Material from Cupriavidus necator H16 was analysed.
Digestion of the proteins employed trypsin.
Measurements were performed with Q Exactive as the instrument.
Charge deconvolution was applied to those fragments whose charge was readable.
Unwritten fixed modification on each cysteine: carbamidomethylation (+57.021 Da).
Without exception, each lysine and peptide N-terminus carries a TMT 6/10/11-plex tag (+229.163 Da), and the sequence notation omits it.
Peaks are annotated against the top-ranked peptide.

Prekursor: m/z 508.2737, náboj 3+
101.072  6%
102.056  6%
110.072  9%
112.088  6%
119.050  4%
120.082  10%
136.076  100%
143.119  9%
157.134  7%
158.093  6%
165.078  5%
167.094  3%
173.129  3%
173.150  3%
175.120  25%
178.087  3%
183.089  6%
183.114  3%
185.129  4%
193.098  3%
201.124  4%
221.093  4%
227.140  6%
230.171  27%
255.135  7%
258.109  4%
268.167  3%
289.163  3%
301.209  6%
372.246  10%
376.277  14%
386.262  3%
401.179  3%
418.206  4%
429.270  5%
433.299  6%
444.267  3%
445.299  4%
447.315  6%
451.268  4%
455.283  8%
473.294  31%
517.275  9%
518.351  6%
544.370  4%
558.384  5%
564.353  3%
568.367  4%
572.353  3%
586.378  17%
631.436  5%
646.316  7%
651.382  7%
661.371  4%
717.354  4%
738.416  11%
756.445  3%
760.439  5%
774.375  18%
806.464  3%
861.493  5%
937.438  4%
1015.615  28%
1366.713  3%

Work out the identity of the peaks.
136.08 = immonium Y; 473.29 = b3; 230.17 = cleaved tag; 175.12 = y1; 774.38 = y7; 586.38 = b4; 372.25 = b2; 517.28 = y4; 455.28 = b3-H2O; 646.32 = y5; 301.21 = b1; 158.09 = y1-NH3; 112.09 = immonium R-NH3; 102.06 = immonium E; 558.38 = a4; 418.21 = y3; 717.35 = y6; 221.09 = int. YG; 937.44 = y8; 445.30 = a3; 568.37 = b4-H2O; 258.11 = int. GAE; 806.46 = b6; 193.10 = int. YG-CO; 401.18 = y3-NH3

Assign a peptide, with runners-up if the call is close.
AATIYGAEVNER
Certainty: 99%

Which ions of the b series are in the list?
b1, b2, b3, b4 and b6.

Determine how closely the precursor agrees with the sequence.
Theoretical m/z = 508.2736, thus error = +0.2 ppm.

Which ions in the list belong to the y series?
y1, y3, y4, y5, y6, y7 and y8.

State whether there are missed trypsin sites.
Zero.